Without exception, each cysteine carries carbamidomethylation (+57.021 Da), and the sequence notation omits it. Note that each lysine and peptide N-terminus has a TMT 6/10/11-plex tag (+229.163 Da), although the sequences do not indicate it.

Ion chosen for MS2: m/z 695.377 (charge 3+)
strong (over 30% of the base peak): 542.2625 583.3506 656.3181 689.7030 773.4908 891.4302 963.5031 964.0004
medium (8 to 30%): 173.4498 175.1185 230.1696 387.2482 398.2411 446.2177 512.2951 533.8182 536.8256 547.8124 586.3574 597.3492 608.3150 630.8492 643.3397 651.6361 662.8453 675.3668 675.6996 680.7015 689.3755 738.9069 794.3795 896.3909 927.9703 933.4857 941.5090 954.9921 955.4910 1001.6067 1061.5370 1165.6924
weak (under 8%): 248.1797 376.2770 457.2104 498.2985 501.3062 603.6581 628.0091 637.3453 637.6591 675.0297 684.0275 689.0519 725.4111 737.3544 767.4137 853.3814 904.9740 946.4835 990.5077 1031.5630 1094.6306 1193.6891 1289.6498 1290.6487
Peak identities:
| m/z | ion |
|---|---|
| 175.1185 | y1 |
| 230.1696 | cleaved tag |
| 387.2482 | b3++ |
| 446.2177 | y8++ |
| 512.2951 | b5++ |
| 547.8124 | b6++ |
| 597.3492 | b7++ |
| 608.3150 | y5 |
| 656.3181 | y12++ |
| 689.3755 | parent-H2O+++ |
| 689.7030 | parent-NH3+++ |
| 737.3544 | y6 |
| 738.9069 | b10++ |
| 767.4137 | b11++ |
| 773.4908 | b3 |
| 794.3795 | y7 |
| 891.4302 | y8 |
| 904.9740 | b13++ |
| 955.4910 | b14++ |
| 990.5077 | y9 |
| 1061.5370 | y10 |
| 1094.6306 | b6 |
| 1165.6924 | a7 |
| 1193.6891 | b7 |
Top hit: AKDVEAVPGEGFQTR with a sodium ion in place of a proton (+21.982 Da); the site is not settled, 90%
Precursor neutral mass: 2083.109 Da

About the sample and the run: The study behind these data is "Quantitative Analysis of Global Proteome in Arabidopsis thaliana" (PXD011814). The sample was sourced from Arabidopsis thaliana. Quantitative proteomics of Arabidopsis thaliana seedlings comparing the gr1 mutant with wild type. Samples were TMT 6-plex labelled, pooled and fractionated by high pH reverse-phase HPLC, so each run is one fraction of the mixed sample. Sample conditions: material: seedling. Digestion: trypsin. How were the spectra acquired? On Q Exactive, using HCD.